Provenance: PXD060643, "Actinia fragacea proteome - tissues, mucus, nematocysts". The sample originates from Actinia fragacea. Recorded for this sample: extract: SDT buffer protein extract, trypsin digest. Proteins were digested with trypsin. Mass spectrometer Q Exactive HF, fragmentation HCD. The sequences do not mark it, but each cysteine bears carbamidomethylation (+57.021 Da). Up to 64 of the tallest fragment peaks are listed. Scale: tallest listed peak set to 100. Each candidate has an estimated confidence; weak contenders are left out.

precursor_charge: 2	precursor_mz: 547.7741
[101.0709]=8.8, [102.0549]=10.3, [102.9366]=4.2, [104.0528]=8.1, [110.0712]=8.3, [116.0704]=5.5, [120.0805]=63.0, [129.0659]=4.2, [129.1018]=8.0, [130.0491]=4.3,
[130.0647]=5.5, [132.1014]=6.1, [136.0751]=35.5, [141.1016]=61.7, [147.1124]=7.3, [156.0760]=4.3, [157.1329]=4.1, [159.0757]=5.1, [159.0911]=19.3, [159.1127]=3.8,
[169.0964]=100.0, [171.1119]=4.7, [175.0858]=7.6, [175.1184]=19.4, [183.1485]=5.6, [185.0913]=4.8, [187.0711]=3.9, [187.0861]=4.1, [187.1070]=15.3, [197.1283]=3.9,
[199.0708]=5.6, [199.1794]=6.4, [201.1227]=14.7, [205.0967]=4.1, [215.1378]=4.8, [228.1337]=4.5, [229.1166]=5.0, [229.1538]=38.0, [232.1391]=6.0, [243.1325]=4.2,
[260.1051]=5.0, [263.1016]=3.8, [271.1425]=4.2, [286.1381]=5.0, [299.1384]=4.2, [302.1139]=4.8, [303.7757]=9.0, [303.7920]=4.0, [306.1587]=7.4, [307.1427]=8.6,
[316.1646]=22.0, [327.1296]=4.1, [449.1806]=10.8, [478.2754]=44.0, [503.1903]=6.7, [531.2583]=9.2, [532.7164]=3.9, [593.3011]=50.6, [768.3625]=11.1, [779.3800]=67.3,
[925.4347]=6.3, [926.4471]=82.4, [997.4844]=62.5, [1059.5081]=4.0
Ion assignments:
175.1184 y1
232.1391 y2
478.2754 y4
593.3011 y5
779.3800 y6
926.4471 y7
997.4844 y8
169.0964 b2
316.1646 b3
141.1016 a2
263.1016 internal-DF
302.1139 internal-WD
449.1806 internal-FWD
120.0805 immonium F
159.0911 immonium W
Peptide: PAFWDFVGR (99%)
Modified residues: none | Elemental formula: C54H71N13O12 | Calculated mass: 1093.5345 Da | Matched intensity: 63% | Backbone bonds with an ion: 7 of 8 | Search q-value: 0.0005 | Order taken from the database: F6-V7